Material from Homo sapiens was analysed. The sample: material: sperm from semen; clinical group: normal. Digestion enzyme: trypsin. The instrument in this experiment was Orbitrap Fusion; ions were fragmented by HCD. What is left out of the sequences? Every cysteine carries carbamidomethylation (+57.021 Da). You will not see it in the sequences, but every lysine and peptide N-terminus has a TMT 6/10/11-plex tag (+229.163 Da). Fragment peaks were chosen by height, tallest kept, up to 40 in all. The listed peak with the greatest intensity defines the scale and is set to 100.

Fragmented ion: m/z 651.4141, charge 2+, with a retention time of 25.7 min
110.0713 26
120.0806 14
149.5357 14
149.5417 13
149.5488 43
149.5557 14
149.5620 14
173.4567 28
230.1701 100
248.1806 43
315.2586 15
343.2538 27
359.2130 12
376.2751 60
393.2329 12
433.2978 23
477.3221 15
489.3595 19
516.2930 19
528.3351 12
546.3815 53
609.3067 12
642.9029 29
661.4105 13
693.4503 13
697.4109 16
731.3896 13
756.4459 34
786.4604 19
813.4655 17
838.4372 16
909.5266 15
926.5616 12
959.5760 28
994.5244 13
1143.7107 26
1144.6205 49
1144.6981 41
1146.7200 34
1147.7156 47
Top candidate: EINNLLK
Reliability: 0.60
Also possible: ELNNLLK, probability 0.15; EINNIIK, probability 0.15
Measured neutral mass: 1300.814 Da
Annotation (top candidate): tag ion (230.1701); y1 (376.2751); parent-NH3^2 (642.9029); y2 (489.3595); b5 (813.4655); b6-NH3 (909.5266); b1 (359.2130)